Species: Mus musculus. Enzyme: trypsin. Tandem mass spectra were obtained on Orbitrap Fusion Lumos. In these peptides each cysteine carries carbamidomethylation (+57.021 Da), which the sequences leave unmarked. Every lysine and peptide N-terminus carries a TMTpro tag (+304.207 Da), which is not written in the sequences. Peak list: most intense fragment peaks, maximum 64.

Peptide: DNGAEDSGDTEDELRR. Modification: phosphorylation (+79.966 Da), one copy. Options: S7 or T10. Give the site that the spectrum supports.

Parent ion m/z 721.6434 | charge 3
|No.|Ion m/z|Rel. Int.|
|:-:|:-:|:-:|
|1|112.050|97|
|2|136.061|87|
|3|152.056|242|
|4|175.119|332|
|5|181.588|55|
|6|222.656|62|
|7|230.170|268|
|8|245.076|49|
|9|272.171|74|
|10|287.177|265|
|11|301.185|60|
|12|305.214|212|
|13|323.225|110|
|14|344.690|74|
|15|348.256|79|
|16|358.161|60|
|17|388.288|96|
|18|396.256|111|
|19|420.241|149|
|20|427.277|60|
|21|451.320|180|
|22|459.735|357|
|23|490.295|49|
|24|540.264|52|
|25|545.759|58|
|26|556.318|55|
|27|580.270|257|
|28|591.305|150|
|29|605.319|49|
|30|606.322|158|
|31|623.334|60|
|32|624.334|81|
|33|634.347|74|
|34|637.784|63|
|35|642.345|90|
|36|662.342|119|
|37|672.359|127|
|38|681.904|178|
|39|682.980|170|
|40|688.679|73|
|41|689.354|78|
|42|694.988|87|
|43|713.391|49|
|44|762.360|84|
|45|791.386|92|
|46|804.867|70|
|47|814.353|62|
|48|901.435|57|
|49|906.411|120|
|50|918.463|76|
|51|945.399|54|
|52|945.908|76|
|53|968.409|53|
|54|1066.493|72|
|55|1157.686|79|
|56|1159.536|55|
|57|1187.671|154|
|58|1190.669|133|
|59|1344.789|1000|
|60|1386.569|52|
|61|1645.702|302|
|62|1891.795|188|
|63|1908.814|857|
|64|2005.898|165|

With the modification on S7 there is a fit to y7++ at 459.735, y9++ at 545.759 and y7+ at 918.463; with it on T10 there is not. Site = S7; peptide = DNGAEDS(ph)GDTEDELRR.

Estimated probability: 0.99
Fragment annotation: y7++ 459.735; y1+ 175.119; y15-H3PO4+ 1645.702; y4++ 287.177; y10-H3PO4++ 580.270; whole tag 305.214; b3+ 591.305; b1+ 420.241; b6+ 906.411; b4+ 662.342; b5+ 791.386; y7+ 918.463; b15-H3PO4++ 945.908; y5++ 344.690; a4+ 634.347; y11-H3PO4++ 637.784; y3++ 222.656; internal-DEL 358.161; y3-NH3+ 427.277; y9++ 545.759; y7-NH3+ 901.435; y4-NH3+ 556.318; y10-H3PO4+ 1159.536